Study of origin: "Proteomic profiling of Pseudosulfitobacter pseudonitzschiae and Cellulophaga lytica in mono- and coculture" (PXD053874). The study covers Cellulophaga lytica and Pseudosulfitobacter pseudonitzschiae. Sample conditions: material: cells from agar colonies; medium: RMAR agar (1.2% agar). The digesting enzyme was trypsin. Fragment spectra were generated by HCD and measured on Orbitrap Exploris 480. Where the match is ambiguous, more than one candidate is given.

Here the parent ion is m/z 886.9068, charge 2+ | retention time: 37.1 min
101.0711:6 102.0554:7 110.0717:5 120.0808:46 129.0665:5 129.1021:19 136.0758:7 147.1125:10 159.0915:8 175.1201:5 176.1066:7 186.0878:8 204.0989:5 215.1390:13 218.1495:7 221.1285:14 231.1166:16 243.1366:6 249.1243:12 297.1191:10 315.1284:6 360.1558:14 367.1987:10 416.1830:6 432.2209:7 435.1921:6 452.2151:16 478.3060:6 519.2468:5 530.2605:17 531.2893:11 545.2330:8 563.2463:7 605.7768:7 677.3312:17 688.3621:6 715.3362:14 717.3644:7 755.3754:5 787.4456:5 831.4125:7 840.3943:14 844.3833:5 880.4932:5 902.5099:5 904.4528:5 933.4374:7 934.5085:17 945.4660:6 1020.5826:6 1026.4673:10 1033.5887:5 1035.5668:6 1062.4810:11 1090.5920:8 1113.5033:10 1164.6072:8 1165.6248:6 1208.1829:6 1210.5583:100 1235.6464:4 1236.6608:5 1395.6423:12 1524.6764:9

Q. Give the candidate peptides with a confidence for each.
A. FTEGQPSWYFYGYK 0.99

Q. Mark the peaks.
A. y1 +K 147.1125, y3 +GY 367.1987, y4 +Y 530.2605, y5 +F 677.3312, y6 +Y 840.3943, y7 +W 1026.4673, y8 +S 1113.5033, y9 +P 1210.5583, y9++ 605.7768, y11 +GQ 1395.6423, y12 +E 1524.6764, b2 +FT 249.1243, b4 +EG 435.1921, b5 +Q 563.2463, y1-H2O 129.1021, b2-H2O 231.1166, b3-H2O 360.1558, b5-H2O 545.2330, a2 221.1285, int(GQ) 186.0878, int(EGQ-H2O) 297.1191, int(EGQ) 315.1284, immonium Q 101.0711, immonium E 102.0554, immonium F 120.0808, immonium Y 136.0758, immonium W 159.0915
Looks chimeric with: EIFEVHVKPIKTAETLDLDFLAK [z=3] - y2 218.1495, b2 243.1366, y4 478.3060, b4 519.2468, b6 755.3754, y9 1035.5668, y11 1235.6464